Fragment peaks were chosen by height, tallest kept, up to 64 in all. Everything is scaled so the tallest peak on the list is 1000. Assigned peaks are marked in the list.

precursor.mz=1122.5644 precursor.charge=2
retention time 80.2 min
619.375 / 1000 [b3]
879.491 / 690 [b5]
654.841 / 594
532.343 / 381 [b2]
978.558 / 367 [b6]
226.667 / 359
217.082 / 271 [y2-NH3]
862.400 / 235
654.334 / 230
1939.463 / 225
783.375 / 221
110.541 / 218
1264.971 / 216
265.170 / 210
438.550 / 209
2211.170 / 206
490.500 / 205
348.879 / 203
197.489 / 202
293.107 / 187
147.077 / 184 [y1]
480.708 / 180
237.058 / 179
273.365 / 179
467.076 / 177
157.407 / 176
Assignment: [TMTpro]-NLSPYVSNELLEEAFSQ (90%)
Modifications: a TMTpro tag on the N-terminus
Formula: C94[13C]7H155N21[15N]2O34
Calculated monoisotopic mass: 2243.1282 Da
Share of listed intensity explained: 39%
Bonds covered: 5 of 16
Source protein: Splicing factor, proline- and glutamine-rich (SFPQ, P23246)
Protein positions: 377-393
Species: Homo sapiens
Precursor neutral mass: 2243.114 Da
Peptide ends: one end was not made by the enzyme

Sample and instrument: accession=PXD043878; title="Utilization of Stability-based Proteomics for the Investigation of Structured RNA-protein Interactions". Organism: Homo sapiens. Sample conditions: strain: LNCaP; material: nuclear lysate. The enzyme used for digestion was trypsin. Fragment spectra were generated by HCD and measured on Orbitrap Exploris 480.